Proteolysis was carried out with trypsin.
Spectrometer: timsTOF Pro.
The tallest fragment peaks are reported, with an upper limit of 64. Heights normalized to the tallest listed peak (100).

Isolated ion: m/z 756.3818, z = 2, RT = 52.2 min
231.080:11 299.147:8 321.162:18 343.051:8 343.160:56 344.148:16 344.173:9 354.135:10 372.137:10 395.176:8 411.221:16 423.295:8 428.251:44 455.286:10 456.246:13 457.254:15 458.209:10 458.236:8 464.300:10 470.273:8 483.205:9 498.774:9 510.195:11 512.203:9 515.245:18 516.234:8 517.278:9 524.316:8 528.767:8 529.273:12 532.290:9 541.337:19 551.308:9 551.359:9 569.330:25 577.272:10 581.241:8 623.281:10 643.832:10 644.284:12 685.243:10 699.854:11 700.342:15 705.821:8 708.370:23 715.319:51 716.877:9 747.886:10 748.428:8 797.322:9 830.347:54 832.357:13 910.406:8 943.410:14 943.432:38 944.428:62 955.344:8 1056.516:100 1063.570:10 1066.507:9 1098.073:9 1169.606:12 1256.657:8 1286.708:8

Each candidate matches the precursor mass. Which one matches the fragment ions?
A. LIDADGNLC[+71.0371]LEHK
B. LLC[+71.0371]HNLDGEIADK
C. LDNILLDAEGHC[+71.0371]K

Answer: C

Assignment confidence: 0.99
Fragment assignments:
- y2, 321.162
- b3, 343.160
- a4, 428.251
- int ILLD, 455.286
- b4, 456.246
- y4, 515.245
- y9(2+), 528.767
- a5, 541.337
- b5, 569.330
- y5, 644.284
- y6, 715.319
- y7, 830.347
- y8, 943.432
- y9, 1056.516
- y10, 1169.606